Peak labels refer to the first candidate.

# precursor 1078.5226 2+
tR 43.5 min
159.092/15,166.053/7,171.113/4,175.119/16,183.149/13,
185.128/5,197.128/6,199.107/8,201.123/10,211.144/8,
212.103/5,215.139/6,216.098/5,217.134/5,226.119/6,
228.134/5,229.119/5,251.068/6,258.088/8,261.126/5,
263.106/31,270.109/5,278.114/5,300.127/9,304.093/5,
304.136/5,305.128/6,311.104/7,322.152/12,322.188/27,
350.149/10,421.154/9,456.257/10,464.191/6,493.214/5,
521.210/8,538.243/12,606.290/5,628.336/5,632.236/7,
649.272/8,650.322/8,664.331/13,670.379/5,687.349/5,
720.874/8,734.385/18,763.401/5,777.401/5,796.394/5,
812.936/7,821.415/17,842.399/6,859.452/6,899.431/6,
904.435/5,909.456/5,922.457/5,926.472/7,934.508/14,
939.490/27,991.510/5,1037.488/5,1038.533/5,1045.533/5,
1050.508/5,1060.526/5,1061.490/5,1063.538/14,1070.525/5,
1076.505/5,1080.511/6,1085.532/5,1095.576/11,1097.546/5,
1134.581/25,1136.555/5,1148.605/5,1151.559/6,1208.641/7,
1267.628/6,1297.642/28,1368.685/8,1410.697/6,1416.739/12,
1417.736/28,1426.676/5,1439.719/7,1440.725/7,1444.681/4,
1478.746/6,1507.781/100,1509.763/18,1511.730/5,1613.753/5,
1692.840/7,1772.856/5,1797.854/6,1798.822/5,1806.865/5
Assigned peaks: 159.09 -> Imm-W | 175.12 -> y1 | 322.15 -> a2 | 322.19 -> y2 | 350.15 -> b2 | 464.19 -> b3 | 521.21 -> b4 | 649.27 -> b5 | 734.39 -> y6 | 821.42 -> y7 | 934.51 -> y8 | 1045.53 -> y9-H2O | 1063.54 -> y9 | 1134.58 -> y10 | 1297.64 -> y11 | 1507.78 -> y13 | 1692.84 -> y15
Likeliest peptide: WYNGQPIYAELSPVTDFR
ID confidence: secure, 99%
Modified residues: none
Measured neutral mass: 2155.031 Da

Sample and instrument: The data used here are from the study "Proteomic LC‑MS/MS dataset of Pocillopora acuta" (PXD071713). Organism of origin: Pocillopora acuta. The study asks which coral proteins change at the onset of metamorphosis, from swimming planula to the metamorphosis-committed settler (stage 4). Pools of larvae from distinct brooding Pocillopora acuta parent colonies were sampled at both stages to consider maternal carry-over effects. Sample details: material: whole larvae (pool of 10); time: stage 4 settler. Proteolysis: trypsin. How were the spectra acquired? On Q Exactive HF, using HCD.